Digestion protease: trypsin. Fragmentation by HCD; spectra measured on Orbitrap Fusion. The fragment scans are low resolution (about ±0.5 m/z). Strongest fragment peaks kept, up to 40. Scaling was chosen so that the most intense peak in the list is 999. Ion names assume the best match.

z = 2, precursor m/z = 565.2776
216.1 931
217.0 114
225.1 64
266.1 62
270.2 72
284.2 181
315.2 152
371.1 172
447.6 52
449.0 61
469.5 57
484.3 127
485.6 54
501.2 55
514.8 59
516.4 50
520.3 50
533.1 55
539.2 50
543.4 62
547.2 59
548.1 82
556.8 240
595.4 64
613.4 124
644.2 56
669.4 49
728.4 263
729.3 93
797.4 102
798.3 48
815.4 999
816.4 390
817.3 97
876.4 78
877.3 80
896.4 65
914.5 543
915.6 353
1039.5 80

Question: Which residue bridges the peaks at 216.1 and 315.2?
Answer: Between the peaks lies a gap of 99.1, matching valine (V), for which the residue mass is 99.1.

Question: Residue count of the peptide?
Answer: The peptide is 10 residues long.

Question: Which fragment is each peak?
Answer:
284.2 → y2
371.1 → y3
484.3 → y4
613.4 → y5
728.4 → y6
815.4 → y7
914.5 → y8
514.8 → y9^2+
216.1 → b2
315.2 → b3
266.1 → y2-18
595.4 → y5-18
797.4 → y7-18
896.4 → y8-18
729.3 → y6 iso1
816.4 → y7 iso1
915.6 → y8 iso1

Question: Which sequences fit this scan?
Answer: TNVSDELSHK
Probability correct: 99%

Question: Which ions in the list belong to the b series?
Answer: b2 and b3.